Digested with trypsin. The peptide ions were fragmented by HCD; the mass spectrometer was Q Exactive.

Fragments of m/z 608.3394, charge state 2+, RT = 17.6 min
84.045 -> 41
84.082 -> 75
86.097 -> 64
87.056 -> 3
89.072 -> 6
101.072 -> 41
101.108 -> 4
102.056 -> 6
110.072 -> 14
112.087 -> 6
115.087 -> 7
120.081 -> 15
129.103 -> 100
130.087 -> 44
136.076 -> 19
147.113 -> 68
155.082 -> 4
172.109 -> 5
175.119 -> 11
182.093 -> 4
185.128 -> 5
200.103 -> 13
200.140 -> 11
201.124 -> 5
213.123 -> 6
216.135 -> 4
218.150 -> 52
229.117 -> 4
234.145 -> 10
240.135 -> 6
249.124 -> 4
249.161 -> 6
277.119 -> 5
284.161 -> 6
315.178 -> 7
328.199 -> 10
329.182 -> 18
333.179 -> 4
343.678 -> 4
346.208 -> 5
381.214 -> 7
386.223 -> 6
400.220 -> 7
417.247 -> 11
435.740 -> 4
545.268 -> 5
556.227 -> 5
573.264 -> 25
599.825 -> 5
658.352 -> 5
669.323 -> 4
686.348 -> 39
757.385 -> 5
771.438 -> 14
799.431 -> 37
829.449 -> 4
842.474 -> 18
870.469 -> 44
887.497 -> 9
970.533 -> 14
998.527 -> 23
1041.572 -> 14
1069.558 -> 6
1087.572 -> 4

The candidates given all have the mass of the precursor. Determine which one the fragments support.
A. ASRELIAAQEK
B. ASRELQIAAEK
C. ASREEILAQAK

C, sequence ASREEILAQAK. Matched b and y ions per candidate: 3 for A, 3 for B and 14 for C.

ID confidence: 0.99
Identified fragments: 147.113 y1+, 218.150 y2+, 346.208 y3+, 417.247 y4+, 315.178 b3+, 573.264 b5+, 686.348 b6+, 343.678 b6++, 799.431 b7+, 400.220 b7++, 870.469 b8+, 435.740 b8++, 998.527 b9+, 1069.558 b10+, 129.103 y1-H2O+, 130.087 y1-NH3+, 200.140 y2-H2O+, 201.124 y2-NH3+, 328.199 y3-H2O+, 329.182 y3-NH3+, 669.323 b6-NH3+, 545.268 a5+, 658.352 a6+, 771.438 a7+, 842.474 a8+, 970.533 a9+, 1041.572 a10+, 599.825 p-NH3++, 172.109 internal AQ-CO, 185.128 internal LA, 200.103 internal AQ, 84.045 immonium E-H2O, 84.082 immonium K-NH3, 86.097 immonium L/I, 101.072 immonium Q, 101.108 immonium K, 102.056 immonium E, 112.087 immonium R-NH3